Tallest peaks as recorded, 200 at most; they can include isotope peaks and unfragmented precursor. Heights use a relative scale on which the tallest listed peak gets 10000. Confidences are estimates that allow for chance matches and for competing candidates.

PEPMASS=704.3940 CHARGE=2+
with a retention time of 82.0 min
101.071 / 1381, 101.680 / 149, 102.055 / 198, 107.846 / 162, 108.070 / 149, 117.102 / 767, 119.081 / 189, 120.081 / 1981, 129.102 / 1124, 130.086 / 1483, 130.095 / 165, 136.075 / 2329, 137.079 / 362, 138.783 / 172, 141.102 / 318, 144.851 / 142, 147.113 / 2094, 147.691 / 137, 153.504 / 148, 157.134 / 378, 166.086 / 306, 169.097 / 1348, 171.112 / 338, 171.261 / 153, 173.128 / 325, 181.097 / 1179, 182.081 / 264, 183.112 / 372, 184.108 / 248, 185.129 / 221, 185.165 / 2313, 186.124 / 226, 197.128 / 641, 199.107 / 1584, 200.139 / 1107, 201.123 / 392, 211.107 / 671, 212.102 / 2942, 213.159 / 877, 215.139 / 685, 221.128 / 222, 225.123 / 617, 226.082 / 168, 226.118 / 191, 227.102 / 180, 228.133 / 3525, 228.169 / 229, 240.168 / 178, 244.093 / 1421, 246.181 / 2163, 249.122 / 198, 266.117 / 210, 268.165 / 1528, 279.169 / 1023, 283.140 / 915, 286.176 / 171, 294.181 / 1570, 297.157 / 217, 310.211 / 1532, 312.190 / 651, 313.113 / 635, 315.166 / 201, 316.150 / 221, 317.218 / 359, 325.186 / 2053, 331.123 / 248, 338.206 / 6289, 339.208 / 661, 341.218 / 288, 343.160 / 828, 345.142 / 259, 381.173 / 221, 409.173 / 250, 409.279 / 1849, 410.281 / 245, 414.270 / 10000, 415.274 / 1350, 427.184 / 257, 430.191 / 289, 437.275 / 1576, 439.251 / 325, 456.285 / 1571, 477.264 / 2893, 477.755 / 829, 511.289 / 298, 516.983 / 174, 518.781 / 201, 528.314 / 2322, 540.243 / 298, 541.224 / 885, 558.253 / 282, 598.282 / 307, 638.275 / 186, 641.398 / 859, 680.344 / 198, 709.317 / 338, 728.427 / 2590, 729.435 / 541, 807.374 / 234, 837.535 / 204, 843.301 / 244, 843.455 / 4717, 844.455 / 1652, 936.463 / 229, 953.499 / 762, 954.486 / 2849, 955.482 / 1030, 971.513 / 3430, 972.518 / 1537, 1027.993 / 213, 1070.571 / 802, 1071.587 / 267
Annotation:
- y1, 147.113
- y2, 246.181
- y3, 317.218
- y4, 414.270
- y5, 528.314
- y6, 641.398
- y7, 728.427
- y8, 843.455
- y9, 971.513
- b2, 225.123
- b3, 338.206
- b4, 437.275
- y1-H2O, 129.102
- y1-NH3, 130.086
- y2-H2O, 228.169
- y5-NH3, 511.289
- y9-H2O, 953.499
- y9-NH3, 954.486
- a2, 197.128
- a3, 310.211
- a4, 409.279
- int. PA-CO, 141.102
- int. PA, 169.097
- int. AV, 171.112
- int. SL-CO, 173.128
- int. SL-H2O, 183.112
- int. NP-CO, 184.108
- int. LV-CO, 185.165
- int. VQ-CO, 200.139
- int. SL, 201.123
- int. NP, 212.102
- int. LV, 213.159
- int. VQ, 228.133
- int. QD, 244.093
- int. PAV, 268.165
- int. NPA, 283.140
- int. SLN-H2O, 297.157
- int. QDS-H2O, 313.113
- int. SLN, 315.166
- int. DSL, 316.150
- int. LNP, 325.186
- int. QDS, 331.123
- int. LVQ, 341.218
- int. VQD, 343.160
- int. VQDS, 430.191
- immonium Q, 101.071
- b3 13C, 339.208
- a4 13C, 410.281
- y4 13C, 415.274
- y7 13C, 729.435
- y8 13C, 844.455
- y9-NH3 13C, 955.482
- y9 13C, 972.518
Best match: (-17.03)-QLLVQDSLNPAVK (confident)
Backbone bonds with an ion: 11 of 12 | Source protein: Integrin alpha-IIb (ITGA2B, P08514) | Protein positions: 490-502 | Species: Homo sapiens

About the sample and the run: The sample was obtained from Homo sapiens. Experimental condition: clinical group: rheumatoid arthritis; material: CD14+ monocytes; treatment: tocilizumab; time: 4 months; method: LC-MS/MS Q Exactive. Fragmentation method: HCD.